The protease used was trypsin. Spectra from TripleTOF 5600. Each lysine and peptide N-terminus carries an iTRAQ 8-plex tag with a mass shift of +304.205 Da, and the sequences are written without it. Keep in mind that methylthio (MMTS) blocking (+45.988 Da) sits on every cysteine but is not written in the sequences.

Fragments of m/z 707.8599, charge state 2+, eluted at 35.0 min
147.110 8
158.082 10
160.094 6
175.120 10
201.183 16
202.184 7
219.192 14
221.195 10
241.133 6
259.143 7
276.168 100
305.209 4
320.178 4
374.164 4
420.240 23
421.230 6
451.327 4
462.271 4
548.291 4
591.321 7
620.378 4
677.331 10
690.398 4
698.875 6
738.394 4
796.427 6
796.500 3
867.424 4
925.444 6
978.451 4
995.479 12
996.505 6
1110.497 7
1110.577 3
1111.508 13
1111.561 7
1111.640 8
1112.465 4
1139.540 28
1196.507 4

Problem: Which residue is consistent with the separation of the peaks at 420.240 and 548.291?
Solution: Taking the difference yields 128.051, in agreement with glutamine (Q), residue mass 128.059.

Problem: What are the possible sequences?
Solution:
1) DQEFTVDTR	0.99

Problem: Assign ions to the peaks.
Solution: y1 175.12, y2 276.17, y5 591.32, y7 867.42, y8 995.48, b1 420.24, b2 548.29, b3 677.33, b5 925.44, b7 1139.54, y2-17 259.14, y3-17 374.16, y8-17 978.45, a7 1111.56